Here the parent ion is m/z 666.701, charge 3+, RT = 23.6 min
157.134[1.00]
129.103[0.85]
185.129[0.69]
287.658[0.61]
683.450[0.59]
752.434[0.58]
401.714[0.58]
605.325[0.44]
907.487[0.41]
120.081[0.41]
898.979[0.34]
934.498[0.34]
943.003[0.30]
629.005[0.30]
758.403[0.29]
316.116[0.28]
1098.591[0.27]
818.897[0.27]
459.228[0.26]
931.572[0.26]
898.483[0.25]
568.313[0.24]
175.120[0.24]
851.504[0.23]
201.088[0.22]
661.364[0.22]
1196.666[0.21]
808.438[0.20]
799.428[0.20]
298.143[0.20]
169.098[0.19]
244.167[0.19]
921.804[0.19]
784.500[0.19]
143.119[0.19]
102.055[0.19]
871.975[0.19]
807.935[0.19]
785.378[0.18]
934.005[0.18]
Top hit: IAAQVLLTRDDLDNRER (secure)
Calculated mass: 1997.0654 Da | Intensity explained: 55% | Bonds covered: 8 of 16 | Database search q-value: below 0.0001 | Protein match: Glutamate 5-kinase (proB, A0A4P6HXC3) | Neutral mass: 1997.081 Da | Stretches of unproven order: A3-Q4, L6-D10, L12-D13, N14-E16
Interpreted peaks: 157.134: a2, 185.129: b2, 287.658: y4++, 401.714: y6++, 605.325: y15+++, 907.487: y15++, 898.979: y15-NH3++, 934.498: y16-NH3++, 943.003: y16++, 629.005: y16+++, 758.403: y12++, 459.228: y7++, 898.483: y15-H2O++, 175.120: y1, 1196.666: b11, 808.438: y13++ isotope, 799.428: y13-NH3++, 102.055: imm. E, 807.935: y13++, 934.005: y16-H2O++

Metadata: Sample conditions: material: cells; genotype: wild type; treatment: electron donor: methanol; dose: 20 mM; medium: sulfate basal medium with cobalt and vitamin B12; time: mid-exponential phase. Protein digestion was performed with trypsin. Acquisition details: instrument Orbitrap Exploris 480, fragmentation HCD.